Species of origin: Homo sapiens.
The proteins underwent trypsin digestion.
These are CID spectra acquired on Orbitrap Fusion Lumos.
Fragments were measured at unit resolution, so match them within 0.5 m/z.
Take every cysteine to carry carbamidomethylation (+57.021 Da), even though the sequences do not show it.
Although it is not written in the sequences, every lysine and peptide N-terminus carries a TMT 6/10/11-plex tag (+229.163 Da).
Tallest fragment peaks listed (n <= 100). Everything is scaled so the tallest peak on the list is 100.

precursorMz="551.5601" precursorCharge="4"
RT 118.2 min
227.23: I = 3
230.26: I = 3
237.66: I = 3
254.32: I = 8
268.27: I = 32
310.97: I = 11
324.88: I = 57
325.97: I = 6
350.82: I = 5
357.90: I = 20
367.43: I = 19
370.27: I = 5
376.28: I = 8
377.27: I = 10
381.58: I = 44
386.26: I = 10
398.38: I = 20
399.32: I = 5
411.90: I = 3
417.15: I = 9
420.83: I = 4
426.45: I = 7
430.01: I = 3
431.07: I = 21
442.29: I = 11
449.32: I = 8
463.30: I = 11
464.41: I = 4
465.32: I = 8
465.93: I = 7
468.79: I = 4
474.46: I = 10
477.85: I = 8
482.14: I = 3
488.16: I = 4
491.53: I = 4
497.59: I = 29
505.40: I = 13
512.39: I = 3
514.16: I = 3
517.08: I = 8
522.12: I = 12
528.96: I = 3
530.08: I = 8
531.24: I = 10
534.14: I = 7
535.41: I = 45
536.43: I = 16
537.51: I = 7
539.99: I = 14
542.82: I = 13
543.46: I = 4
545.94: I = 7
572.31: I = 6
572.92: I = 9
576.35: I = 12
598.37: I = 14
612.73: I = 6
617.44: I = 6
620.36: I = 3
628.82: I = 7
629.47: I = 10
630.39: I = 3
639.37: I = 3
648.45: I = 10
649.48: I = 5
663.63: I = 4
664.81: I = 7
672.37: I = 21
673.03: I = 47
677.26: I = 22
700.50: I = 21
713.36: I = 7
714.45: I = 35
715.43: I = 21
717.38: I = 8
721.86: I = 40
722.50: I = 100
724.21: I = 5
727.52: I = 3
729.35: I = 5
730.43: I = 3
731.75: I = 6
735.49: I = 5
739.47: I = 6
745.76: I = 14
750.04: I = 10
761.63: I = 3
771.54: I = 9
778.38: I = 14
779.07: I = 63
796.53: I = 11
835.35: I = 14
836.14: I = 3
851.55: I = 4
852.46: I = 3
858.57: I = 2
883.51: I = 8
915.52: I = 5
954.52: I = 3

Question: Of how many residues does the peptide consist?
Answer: Residue count: 17.

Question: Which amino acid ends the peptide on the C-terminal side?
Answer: Arginine, R.

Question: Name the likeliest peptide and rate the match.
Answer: PAHLIVSLYEHPSINQR
Chance of being right: 0.99

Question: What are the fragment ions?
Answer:
417.15: y3 +NQR
617.44: y5 +SI
714.45: y6 +P
357.90: y6(2+)
851.55: y7 +H
672.37: y11(2+)
721.86: y12(2+) +V
778.38: y13(2+) +I
835.35: y14(2+) +L
398.38: b2 +PA
535.41: b3 +H
268.27: b3(2+)
648.45: b4 +L
324.88: b4(2+)
761.63: b5 +I
381.58: b5(2+)
431.07: b6(2+) +V
474.46: b7(2+) +S
531.24: b8(2+) +L
745.76: b11(2+) +YEH
497.59: b11(3+)
522.12: b8-H2O(2+)
677.26: b10(2+) or b16(3+)
536.43: b3 13C
649.48: b4 13C
852.46: y7 13C